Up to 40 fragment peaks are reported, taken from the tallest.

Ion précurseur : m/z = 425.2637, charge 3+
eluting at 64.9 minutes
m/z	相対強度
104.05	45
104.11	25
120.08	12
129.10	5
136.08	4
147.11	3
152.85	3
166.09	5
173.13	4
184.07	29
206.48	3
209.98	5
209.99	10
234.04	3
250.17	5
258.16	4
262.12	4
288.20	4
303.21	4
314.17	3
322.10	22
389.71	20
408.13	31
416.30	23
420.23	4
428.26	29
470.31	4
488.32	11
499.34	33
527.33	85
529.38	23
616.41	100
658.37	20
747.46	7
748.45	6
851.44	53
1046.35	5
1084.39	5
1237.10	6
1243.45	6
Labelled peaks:
- 104.05: imm. M
- 129.10: y1-H2O+
- 147.11: y1+
- 258.16: b2+
- 303.21: y2+
- 416.30: y3+
- 428.26: b4+
- 470.31: SLIR internal
- 499.34: a5+
- 527.33: b5+
- 529.38: y4+
- 616.41: y5+
- 658.37: b6+
- 747.46: y6+
Top candidate: TRIGVMSLIRK [near certain, 99%]
Modifications: none
Formula: C55H104N18O14S
Matched intensity: 57%
Measured neutral mass: 1272.769 Da
Order taken from the database: T1-R2, I3-G4

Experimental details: Sample species: Homo sapiens. Sample conditions: material: lung tumor tissue; clinical group: non-small cell lung carcinoma; extract: MHC class I immunoprecipitation (W6/32), eluted peptides. The samples were not digested with a protease. Acquisition was done on orbitrap.